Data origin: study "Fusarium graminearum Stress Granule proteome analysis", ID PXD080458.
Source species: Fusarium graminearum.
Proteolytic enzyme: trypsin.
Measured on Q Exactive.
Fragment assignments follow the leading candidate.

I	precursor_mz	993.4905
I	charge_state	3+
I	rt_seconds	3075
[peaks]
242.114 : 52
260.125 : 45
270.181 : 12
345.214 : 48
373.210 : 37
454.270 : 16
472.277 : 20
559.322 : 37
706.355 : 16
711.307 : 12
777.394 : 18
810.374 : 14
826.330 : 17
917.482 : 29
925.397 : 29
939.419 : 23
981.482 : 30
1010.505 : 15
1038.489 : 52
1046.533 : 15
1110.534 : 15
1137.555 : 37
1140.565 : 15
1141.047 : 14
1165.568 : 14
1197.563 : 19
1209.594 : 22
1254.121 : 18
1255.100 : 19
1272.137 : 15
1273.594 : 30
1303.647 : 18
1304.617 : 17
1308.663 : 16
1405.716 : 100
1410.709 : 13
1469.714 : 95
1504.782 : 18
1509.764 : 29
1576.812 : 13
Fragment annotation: 559.322 -> y5 | 706.355 -> y6 +M(ox) | 777.394 -> y7 +A | 981.482 -> y9 +GF | 1110.534 -> y10 +E | 1273.594 -> y11 +Y | 1469.714 -> y13 +PV | 1010.505 -> y19^2 | 1197.563 -> y23^2 | 1254.121 -> y24^2 +L | 1303.647 -> y25^2 +V | 260.125 -> b3 +TTG | 373.210 -> b4 +I | 472.277 -> b5 +V | 1410.709 -> b15 | 1509.764 -> b16 +V | 917.482 -> y9-64 | 1046.533 -> y10-64 | 1209.594 -> y11-64 | 1308.663 -> y12-64 | 1405.716 -> y13-64 | 1504.782 -> y14-64 | 1165.568 -> y23-64^2 | 242.114 -> b3-18 | 454.270 -> b5-18 | 345.214 -> a4 | 270.181 -> internal-GIV
Top candidate: TTGIVLDSGDGVSHAVPVYEGFAM(ox)PSSIR
Assignment confidence: probable, 90%
Competing matches: -
Mods: oxidation on M24; Matched intensity: 74%; Backbone bonds with an ion: 13 of 28; Organism: Gibberella zeae